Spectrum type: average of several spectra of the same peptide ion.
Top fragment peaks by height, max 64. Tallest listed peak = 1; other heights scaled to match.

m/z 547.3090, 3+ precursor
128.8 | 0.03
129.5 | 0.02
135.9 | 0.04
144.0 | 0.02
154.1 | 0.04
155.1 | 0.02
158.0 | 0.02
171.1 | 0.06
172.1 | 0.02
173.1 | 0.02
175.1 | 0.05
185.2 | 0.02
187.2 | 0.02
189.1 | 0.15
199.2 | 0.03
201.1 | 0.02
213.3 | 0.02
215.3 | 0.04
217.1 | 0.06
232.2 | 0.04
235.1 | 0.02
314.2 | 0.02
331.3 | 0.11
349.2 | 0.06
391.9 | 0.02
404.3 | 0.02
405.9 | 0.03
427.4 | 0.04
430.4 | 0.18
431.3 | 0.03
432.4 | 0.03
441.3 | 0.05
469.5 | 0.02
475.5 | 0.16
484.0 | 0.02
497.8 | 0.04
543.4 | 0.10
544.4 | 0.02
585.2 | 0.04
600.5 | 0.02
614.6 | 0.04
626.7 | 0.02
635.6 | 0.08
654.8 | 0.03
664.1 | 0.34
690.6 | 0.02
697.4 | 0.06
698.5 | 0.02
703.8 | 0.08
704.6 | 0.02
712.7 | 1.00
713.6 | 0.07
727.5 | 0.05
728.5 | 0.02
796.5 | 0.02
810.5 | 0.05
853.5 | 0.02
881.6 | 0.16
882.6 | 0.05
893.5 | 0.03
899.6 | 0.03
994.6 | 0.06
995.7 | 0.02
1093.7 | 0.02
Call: SEPGTIRGDLAIVVGR (prob. 0.99)
PTMs: none | Formula: C70H122N22O23 | Intensity explained: 67%
Peak assignments:
175.1: y1
189.1: a2
199.2: b2-H2O
217.1: b2
232.2: y2
314.2: b3
331.3: y3
430.4: y4
431.3: y4 isotope
441.3: y9-H2O++
475.5: y14+++
543.4: y5
544.4: y5 isotope
614.6: y6
635.6: y12++
664.1: y13++
712.7: y14++
727.5: y7
728.5: y7 isotope
881.6: y9-H2O
899.6: y9

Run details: Sample source (organism): Zea mays. The peptide ions were fragmented by HCD. Expect fragment mass errors of up to 0.5 m/z.